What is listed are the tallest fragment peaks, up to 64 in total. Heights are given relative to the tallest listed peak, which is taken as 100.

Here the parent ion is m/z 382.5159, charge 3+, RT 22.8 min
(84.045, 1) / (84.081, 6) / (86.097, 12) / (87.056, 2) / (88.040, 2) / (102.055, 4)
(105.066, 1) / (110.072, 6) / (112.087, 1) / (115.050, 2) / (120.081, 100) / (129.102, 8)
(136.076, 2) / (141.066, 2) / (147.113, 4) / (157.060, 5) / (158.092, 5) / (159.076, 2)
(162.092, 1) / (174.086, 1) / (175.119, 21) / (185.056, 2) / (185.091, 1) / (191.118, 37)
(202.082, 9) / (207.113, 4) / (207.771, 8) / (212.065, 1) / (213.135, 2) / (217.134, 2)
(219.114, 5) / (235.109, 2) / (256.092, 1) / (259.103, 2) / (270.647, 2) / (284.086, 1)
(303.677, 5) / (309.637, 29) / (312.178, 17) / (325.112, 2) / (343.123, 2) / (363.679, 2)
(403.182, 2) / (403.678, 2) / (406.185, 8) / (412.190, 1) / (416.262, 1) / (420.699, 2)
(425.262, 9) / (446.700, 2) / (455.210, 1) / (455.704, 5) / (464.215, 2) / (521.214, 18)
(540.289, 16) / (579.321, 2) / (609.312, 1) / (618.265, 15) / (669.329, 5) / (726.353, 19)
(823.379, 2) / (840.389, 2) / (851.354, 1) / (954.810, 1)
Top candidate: AFSNGEDIHR
Confidence: almost certain, 99%
Modifications: none
Chemical formula: C48H72N16O17
Theoretical neutral mass: 1144.5261 Da
Matched intensity: 68%
Bonds covered: 8 of 9
Measured neutral mass: 1144.526 Da
Residues the ladder does not order: A1-F2
Annotated peaks: 84.045 (imm. E-H2O); 86.097 (imm. L/I); 87.056 (imm. N); 88.040 (imm. D); 102.055 (imm. E); 110.072 (imm. H); 112.087 (imm. R-NH3); 120.081 (imm. F); 158.092 (y1-NH3); 174.086 (SN-CO internal); 175.119 (y1); 191.118 (a2); 202.082 (SN internal); 207.113 (FS-CO internal); 213.135 (y3++); 219.114 (b2); 235.109 (FS internal); 259.103 (SNG internal); 270.647 (y4++); 312.178 (y2); 363.679 (y6++); 412.190 (y7-NH3++); 420.699 (y7++); 425.262 (y3); 455.210 (y8-H2O++); 455.704 (y8-NH3++); 464.215 (y8++); 540.289 (y4); 669.329 (y5); 726.353 (y6); 823.379 (y7-NH3); 840.389 (y7)

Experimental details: Sample organism: Burkholderia sp. H5.7(2011). The sample: strain: SRS-46; genome: SAMN08567954; material: cells; treatment: untreated (no uranium); dose: 0 µM uranium; time: 1 day; medium: 4 M medium with 0.04% yeast extract. Protein digestion was performed with trypsin. MS used: Q Exactive.